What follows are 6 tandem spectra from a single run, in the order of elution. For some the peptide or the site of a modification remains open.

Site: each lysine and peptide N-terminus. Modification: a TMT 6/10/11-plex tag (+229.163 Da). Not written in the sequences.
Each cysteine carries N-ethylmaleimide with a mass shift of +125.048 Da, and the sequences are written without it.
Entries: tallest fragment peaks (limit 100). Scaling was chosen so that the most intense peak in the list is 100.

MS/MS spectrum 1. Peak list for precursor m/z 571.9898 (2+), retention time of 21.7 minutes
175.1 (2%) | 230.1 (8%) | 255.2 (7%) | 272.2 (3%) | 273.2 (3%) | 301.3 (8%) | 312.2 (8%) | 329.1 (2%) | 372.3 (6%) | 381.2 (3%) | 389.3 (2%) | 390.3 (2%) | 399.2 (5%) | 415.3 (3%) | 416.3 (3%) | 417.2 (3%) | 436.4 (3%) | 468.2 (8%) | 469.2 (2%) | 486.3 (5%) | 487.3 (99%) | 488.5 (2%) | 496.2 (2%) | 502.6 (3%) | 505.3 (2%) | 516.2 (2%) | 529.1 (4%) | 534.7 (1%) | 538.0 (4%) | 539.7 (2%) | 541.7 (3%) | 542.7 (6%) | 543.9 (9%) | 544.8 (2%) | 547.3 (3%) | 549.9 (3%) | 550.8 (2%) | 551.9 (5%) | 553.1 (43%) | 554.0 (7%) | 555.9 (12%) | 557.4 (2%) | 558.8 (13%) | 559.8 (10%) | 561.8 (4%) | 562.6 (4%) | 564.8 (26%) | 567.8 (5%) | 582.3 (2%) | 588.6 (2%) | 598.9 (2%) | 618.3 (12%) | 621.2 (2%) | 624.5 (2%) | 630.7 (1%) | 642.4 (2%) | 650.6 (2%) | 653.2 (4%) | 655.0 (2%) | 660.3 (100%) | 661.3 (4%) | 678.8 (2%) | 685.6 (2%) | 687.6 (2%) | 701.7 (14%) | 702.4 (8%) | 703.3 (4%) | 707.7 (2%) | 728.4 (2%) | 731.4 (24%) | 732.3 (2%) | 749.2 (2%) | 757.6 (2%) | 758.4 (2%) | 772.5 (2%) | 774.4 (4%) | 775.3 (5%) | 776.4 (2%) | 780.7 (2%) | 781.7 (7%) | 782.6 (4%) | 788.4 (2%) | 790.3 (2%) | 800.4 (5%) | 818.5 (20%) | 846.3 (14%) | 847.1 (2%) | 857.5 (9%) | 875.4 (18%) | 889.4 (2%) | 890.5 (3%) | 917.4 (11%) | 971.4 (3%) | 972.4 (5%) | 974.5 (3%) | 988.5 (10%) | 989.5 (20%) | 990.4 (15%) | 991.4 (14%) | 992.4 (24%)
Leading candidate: no confident match
Observed mass: 1141.965 Da

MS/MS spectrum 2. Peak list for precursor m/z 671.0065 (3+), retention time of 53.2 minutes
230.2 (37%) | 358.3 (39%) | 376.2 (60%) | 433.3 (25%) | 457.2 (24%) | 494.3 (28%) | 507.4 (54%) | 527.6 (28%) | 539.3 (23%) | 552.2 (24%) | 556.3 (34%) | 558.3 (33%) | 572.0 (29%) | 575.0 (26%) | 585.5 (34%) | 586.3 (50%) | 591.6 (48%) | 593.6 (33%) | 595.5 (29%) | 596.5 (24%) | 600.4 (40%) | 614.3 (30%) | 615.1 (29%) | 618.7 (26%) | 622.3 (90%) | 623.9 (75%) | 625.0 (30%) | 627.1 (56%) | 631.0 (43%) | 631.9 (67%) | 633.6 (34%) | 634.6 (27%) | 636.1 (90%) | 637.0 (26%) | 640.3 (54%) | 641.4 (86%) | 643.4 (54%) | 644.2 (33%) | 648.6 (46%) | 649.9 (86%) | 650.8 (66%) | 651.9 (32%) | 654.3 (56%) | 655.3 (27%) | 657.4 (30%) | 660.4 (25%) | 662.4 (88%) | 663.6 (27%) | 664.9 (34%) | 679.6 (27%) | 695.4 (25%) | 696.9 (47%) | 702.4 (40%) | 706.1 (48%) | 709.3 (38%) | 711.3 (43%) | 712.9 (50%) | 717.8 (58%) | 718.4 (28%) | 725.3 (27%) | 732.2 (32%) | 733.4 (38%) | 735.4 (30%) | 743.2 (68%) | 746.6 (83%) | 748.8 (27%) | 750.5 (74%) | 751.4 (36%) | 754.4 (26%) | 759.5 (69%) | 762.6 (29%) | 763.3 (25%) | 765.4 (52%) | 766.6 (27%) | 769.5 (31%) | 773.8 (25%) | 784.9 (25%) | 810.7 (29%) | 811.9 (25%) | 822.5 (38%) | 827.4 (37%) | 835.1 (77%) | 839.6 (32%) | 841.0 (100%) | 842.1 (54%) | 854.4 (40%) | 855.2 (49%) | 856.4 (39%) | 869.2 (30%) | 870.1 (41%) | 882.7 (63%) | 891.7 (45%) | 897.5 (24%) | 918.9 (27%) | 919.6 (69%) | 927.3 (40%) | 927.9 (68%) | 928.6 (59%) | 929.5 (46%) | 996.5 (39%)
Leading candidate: no confident match
Observed mass: 2009.998 Da

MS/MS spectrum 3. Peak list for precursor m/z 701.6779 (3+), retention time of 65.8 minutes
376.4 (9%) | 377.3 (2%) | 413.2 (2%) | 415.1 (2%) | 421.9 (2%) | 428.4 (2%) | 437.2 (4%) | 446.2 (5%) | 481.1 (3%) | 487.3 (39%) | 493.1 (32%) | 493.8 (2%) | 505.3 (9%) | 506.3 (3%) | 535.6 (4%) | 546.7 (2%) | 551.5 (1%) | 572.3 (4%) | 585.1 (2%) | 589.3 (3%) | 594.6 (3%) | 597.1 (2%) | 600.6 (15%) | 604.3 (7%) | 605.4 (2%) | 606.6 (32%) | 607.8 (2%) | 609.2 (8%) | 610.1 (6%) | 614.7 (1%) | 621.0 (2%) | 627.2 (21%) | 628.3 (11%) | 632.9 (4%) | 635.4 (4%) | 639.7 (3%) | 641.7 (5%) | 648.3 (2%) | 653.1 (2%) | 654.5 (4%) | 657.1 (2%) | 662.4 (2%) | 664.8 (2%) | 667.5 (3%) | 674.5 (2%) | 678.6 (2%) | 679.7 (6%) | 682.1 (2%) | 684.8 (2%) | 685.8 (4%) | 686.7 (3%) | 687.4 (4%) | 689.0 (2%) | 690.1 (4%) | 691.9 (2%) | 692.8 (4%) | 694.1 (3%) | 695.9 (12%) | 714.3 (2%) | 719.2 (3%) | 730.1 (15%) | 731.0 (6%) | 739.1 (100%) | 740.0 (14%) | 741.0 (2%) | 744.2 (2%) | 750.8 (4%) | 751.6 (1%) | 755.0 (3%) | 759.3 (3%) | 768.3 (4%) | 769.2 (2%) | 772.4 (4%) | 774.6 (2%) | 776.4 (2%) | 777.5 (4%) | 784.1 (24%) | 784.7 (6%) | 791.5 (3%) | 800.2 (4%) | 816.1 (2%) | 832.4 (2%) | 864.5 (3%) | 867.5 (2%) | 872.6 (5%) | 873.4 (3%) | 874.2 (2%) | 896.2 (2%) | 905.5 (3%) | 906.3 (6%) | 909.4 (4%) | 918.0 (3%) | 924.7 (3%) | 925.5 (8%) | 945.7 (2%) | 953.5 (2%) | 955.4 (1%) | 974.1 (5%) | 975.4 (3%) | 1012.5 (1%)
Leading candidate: no reliable match
Observed mass: 2102.012 Da

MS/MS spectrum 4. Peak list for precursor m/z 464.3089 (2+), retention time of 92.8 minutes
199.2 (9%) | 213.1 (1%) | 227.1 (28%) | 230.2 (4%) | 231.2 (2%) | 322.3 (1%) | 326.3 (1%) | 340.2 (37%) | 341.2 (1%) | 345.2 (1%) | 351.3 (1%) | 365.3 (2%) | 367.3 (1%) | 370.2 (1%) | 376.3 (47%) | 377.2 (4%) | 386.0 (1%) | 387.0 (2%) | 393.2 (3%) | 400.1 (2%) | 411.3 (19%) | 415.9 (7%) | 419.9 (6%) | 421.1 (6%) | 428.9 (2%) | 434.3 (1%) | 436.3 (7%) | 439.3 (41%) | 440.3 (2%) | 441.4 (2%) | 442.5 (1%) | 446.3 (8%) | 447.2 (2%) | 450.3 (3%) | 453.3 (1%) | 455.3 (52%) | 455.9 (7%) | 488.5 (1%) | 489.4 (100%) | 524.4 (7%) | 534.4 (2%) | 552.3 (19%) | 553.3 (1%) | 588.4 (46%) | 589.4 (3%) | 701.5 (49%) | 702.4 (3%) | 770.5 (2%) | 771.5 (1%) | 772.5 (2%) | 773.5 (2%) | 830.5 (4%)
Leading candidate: no peptide assigned
Observed mass: 926.603 Da

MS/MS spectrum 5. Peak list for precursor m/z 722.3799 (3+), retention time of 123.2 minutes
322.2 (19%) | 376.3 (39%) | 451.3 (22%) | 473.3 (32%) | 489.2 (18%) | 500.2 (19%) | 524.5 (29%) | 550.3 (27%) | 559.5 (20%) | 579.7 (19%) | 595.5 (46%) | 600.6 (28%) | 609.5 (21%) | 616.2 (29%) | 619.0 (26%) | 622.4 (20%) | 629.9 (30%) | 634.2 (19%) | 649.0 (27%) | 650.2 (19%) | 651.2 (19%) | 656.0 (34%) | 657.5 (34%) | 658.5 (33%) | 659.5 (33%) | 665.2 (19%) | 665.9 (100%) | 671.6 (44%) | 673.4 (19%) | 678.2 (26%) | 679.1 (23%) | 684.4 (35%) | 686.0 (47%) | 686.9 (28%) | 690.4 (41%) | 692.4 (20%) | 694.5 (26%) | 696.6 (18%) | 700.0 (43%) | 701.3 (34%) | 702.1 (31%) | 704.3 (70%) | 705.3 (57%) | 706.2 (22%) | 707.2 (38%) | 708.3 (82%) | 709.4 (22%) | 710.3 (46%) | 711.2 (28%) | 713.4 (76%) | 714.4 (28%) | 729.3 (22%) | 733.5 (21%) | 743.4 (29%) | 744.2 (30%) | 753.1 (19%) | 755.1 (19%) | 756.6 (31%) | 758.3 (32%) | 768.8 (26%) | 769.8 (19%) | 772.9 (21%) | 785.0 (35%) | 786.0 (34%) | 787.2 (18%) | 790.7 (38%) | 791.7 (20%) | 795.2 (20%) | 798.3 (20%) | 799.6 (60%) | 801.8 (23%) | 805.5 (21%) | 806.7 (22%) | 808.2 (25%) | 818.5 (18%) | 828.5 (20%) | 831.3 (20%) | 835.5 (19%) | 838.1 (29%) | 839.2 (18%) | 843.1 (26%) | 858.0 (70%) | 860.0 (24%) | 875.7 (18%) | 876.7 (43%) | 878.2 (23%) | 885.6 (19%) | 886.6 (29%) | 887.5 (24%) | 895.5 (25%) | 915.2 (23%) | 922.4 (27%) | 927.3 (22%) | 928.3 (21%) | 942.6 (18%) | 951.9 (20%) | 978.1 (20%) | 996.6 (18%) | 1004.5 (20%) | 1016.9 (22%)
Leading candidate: SLEVEVLEDDVSAVEFR
Certainty: very likely
Precursor mass error: +3.5 ppm
Bonds covered: 7 of 16
Observed mass: 2164.118 Da
Peak identities: 322.2 y2; 451.3 y3; 550.3 y4; 708.3 y6; 886.6 b6; 622.4 b9++; 772.9 b12++; 858.0 b14++; 922.4 y8 or b15++; 709.4 y6 isotope

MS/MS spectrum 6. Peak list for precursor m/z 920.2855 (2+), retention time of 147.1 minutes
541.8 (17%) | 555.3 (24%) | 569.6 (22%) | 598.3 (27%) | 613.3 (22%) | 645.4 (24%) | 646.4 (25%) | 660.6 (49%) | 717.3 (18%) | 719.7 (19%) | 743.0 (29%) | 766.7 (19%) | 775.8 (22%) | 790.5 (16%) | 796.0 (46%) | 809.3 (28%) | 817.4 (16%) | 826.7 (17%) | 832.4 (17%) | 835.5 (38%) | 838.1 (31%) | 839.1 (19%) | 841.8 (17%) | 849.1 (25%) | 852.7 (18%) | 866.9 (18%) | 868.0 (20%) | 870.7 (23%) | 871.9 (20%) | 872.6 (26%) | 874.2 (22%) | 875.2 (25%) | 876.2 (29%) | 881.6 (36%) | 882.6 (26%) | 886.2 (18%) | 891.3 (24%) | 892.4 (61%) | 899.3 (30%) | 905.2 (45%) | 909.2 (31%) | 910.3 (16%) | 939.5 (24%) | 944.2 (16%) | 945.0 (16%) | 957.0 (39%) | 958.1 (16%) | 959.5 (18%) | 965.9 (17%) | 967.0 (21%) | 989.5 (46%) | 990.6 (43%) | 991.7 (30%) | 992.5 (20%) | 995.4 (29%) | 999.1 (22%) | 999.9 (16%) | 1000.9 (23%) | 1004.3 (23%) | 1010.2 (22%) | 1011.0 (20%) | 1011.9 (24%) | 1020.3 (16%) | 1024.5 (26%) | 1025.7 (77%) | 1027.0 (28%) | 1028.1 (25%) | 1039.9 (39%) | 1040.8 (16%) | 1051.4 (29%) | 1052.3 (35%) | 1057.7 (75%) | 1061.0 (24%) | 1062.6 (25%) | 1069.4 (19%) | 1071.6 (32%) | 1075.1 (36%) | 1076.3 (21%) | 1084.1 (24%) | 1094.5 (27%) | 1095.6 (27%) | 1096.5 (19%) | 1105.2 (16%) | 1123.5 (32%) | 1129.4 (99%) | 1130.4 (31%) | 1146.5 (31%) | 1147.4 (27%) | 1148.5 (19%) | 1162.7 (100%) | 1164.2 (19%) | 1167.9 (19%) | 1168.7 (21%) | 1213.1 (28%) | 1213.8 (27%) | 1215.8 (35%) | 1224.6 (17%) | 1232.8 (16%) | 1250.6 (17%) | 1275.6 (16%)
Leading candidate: no reliable match
Observed mass: 1838.556 Da

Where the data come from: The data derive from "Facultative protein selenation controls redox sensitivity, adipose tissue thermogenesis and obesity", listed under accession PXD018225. Derived from Mus musculus. Protein digestion was performed with trypsin. Note that the data were acquired on LTQ Orbitrap Velos with CID fragmentation. Fragment masses are of low resolution, good to about 0.5 m/z.